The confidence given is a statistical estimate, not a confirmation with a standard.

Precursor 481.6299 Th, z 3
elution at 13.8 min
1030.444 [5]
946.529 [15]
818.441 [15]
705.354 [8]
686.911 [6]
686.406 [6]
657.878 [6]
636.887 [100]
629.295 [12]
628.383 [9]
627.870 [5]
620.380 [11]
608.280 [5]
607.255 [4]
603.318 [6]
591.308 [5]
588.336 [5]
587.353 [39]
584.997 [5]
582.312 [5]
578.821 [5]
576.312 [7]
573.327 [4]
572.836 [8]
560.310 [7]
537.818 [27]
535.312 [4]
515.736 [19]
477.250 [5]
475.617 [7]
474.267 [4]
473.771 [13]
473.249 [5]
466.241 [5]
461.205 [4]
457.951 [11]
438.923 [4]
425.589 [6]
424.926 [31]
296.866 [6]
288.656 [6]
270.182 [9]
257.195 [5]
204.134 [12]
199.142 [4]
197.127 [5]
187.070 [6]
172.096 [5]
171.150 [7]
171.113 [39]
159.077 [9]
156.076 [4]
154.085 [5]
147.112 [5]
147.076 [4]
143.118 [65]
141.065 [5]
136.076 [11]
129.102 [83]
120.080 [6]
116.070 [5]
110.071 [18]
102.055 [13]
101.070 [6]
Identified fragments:
147.112 y1
204.134 y2
576.312 y5
288.656 y5^2
705.354 y6
818.441 y7
946.529 y8
473.771 y8^2
537.818 y9^2
587.353 y10^2
636.887 y11^2
424.926 y11^3
457.951 y12^3
171.113 b2
270.182 b3
620.380 b11^2
129.102 y1-18
143.118 a2
257.195 int. KK
102.055 immonium E
Suggested sequence: AVVVKKIETRDGK
Estimated confidence: 99%
Precursor error: +4.3 ppm
Source protein: Keratin, type II cytoskeletal 8 (KRT8, P05787)
Taxon: Homo sapiens
Order not fixed by the main ion series: T9-D11

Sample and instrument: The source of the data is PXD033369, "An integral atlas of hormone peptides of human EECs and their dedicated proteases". Source species: Homo sapiens. The sample: genotype: wild type. These are peptides measured without any protease digest. Spectra from Orbitrap Exploris 480.